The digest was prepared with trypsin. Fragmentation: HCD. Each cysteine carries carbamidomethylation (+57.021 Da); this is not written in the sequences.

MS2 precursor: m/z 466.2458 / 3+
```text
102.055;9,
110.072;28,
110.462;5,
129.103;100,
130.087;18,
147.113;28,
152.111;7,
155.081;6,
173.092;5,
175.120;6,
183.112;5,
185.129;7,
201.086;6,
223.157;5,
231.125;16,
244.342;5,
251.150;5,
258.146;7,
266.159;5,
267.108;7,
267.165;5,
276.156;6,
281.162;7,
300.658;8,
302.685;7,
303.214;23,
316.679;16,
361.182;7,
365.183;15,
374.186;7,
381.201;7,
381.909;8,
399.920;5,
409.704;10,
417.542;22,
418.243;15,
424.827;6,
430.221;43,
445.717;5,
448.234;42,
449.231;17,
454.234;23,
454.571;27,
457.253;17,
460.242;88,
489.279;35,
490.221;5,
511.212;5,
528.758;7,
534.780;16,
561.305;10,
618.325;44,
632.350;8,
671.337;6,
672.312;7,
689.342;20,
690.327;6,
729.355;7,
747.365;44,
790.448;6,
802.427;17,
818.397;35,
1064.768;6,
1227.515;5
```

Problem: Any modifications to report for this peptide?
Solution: No, none to report.

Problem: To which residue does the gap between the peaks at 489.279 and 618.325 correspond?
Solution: Gap 129.046: glutamate (E), residue mass 129.043.

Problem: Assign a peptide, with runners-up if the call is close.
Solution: EAKHIAEEADRK 0.99

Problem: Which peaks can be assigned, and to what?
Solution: a(1) = 102.055 | imm. H = 110.072 | y(1)-H2O = 129.103 | y(1)-NH3 = 130.087 | y(1) = 147.113 | y(2)²⁺ = 152.111 | a(2) = 173.092 | internal IA = 185.129 | b(2) = 201.086 | internal HI-CO = 223.157 | internal HI = 251.150 | internal KH = 266.159 | b(5)-H2O²⁺ = 281.162 | y(5)-H2O²⁺ = 300.658 | y(2) = 303.214 | b(6)-H2O²⁺ = 316.679 | y(6)-H2O²⁺ = 365.183 | y(6)²⁺ = 374.186 | b(7)-H2O²⁺ = 381.201 | y(7)²⁺ = 409.704 | y(3) = 418.243 | b(8)-H2O²⁺ = 445.717 | b(4)-H2O = 448.234 | prec-H2O³⁺ = 460.242 | y(4) = 489.279 | y(9)²⁺ = 534.780 | y(5) = 618.325 | b(6)-H2O = 632.350 | y(6)-H2O = 729.355 | y(6) = 747.365 | y(7) = 818.397

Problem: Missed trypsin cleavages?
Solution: 2, located after K3 and R11.